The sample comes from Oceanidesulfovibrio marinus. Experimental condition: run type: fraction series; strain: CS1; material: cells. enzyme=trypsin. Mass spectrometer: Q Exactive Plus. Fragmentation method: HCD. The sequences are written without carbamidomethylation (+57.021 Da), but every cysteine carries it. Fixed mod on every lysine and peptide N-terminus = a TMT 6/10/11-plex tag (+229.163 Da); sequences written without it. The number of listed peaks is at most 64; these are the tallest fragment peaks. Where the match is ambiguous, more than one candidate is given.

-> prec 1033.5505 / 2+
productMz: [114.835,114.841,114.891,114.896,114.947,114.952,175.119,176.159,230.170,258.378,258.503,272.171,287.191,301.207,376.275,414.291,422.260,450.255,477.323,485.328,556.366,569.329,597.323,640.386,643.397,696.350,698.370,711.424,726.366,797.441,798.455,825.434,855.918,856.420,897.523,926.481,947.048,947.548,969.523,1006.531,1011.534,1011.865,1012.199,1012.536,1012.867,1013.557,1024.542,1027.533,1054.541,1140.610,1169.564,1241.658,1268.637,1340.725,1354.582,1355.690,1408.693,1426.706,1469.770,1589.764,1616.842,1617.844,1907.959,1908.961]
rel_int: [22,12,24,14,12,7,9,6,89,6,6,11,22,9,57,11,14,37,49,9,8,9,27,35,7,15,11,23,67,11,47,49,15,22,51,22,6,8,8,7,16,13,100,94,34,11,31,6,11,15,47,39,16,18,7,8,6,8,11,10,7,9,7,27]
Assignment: GYFEVTQDVSAYTK
P(correct): 99%
Formula: C89[13C]8H146N18[15N]2O29; Calculated mass: 2065.0774 Da; Precursor mass error: +4.4 ppm; Bonds covered: 13 of 13; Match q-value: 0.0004; Precursor neutral mass: 2065.086 Da; Residues the ladder does not order: none
Labelled peaks:
230.170 intact tag
287.191 b1
376.275 y1
422.260 a2
450.255 b2
477.323 y2
569.329 a3
597.323 b3
640.386 y3
698.370 a4
711.424 y4
726.366 b4
797.441 a5
798.455 y5
825.434 b5
897.523 y6
926.481 b6
1024.542 precursor-18^2
1054.541 b7
1140.610 y8
1169.564 b8
1241.658 y9
1268.637 b9
1340.725 y10
1408.693 b11-18
1426.706 b11
1469.770 y11
1589.764 b12
1616.842 y12
1617.844 y12 isotope